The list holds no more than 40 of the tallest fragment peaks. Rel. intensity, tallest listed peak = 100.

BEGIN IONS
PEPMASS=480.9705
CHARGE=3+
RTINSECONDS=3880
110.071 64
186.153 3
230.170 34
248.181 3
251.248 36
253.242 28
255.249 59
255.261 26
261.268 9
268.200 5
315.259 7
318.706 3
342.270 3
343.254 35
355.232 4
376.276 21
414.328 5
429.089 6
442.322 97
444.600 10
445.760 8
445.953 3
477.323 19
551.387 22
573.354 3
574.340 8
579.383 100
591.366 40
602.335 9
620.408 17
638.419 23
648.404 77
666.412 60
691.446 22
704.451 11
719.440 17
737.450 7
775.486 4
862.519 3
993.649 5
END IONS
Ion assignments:
immonium H 110.071
intact tag 230.170
a1 315.259
b1 343.254
y1 376.276
a2 414.328
b2 442.322
y2 477.323
a3 551.387
y3-H2O 573.354
y3-NH3 574.340
b3 579.383
y3 591.366
a4 638.419
b4-H2O 648.404
b4 666.412
y4 704.451
b5-H2O 719.440
b5 737.450
y5 775.486
y6 862.519
Interpretation: [+229.1629]-IVHSAINTK[+229.1629] [99%]
Formula: C59[13C]8H115N15[15N]2O17; Calculated monoisotopic mass: 1439.8866 Da; Bonds covered: 8 of 8; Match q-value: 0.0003; Neutral mass: 1439.890 Da

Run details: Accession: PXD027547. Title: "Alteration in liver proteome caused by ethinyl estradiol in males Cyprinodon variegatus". Species: Cyprinodon variegatus. Recorded for this sample: run type: fraction series; material: liver; sex: male; TMT mix: 5 ethinyl estradiol 100 ng/L pools and 5 solvent control (DMSO) pools; time: 7 days exposure. The digestion used trypsin. The measurements were made on LTQ Orbitrap Elite.